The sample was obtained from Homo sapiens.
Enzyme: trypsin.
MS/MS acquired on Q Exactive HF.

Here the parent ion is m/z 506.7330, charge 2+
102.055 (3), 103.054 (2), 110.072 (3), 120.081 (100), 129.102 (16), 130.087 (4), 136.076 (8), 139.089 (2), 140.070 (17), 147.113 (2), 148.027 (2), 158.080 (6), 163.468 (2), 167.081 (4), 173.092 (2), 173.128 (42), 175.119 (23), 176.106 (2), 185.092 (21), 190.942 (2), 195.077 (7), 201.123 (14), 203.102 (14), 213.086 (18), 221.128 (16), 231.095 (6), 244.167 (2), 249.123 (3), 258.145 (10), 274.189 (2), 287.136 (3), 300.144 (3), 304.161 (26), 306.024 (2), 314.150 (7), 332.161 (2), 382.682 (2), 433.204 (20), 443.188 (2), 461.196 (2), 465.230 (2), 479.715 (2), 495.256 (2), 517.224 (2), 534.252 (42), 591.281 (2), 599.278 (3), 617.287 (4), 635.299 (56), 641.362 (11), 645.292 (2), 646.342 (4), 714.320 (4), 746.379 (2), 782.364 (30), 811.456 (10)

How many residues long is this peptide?
8 residues.

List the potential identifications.
ETFTTEER
How sure: 99%

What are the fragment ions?
120.081 (immonium F), 635.299 (y5), 534.252 (y4), 782.364 (y6), 304.161 (y2), 175.119 (y1), 433.204 (y3), 213.086 (b2-H2O), 221.128 (int TF-CO), 203.102 (a2), 231.095 (b2), 617.287 (y5-H2O), 287.136 (y2-NH3), 249.123 (int TF), 102.055 (a1), 461.196 (b4-H2O), 517.224 (y4-NH3), 382.682 (y6-H2O++)

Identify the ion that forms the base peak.
m/z 120.081, ion immonium F, the immonium ion of phenylalanine.

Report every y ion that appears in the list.
y1, y2, y3, y4, y5 and y6.

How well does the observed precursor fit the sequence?
The theoretical value, m/z 506.7327, yields a relative error of +0.5 ppm.